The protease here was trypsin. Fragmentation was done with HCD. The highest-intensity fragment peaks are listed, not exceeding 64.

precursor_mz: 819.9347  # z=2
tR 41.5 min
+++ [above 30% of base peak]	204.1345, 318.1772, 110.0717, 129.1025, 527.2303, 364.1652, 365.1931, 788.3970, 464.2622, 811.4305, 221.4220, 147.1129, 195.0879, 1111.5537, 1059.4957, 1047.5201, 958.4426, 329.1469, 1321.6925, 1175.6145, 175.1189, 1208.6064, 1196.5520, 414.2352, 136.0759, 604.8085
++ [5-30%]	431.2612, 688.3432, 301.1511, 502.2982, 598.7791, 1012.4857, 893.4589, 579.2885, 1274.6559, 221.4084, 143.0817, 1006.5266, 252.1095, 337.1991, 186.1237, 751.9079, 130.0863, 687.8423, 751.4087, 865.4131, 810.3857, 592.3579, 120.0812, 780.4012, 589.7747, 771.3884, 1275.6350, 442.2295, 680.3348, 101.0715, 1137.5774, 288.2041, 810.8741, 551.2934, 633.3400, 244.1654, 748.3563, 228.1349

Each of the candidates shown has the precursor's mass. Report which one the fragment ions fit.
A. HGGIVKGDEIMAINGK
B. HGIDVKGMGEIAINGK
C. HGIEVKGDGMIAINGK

It's A: HGGIVKGDEIMAINGK. Looking at matched b and y ions, we get 19 for A, 11 for B and 12 for C.

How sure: 0.99
Interpreted peaks: y1 = 147.1129 | y2 = 204.1345 | y3 = 318.1772 | y4 = 431.2612 | y5 = 502.2982 | y6 = 633.3400 | y10 = 1047.5201 | y11 = 1175.6145 | y15^2 = 751.4087 | b2 = 195.0879 | b3 = 252.1095 | b4 = 365.1931 | b5 = 464.2622 | b6 = 592.3579 | b10 = 1006.5266 | b11 = 1137.5774 | b12 = 1208.6064 | b12^2 = 604.8085 | b13 = 1321.6925 | y1-H2O = 129.1025 | y1-NH3 = 130.0863 | y2-H2O = 186.1237 | y3-NH3 = 301.1511 | y4-NH3 = 414.2352 | a4 = 337.1991 | p-NH3^2 = 811.4305 | internal-IN = 228.1349 | imm(H) = 110.0717 | y15^2 iso1 = 751.9079
Probable second peptide in the scan: AAEGIHTGQFVYC(+57.02)GK (2+, m/z 819.39): b2 = 143.0817 | b4 = 329.1469 | y3 = 364.1652 | b5 = 442.2295 | y4 = 527.2303 | b6 = 579.2885 | b7 = 680.3348 | b9 = 865.4131 | y8 = 958.4426 | b10 = 1012.4857 | y9 = 1059.4957 | b11 = 1111.5537 | y10 = 1196.5520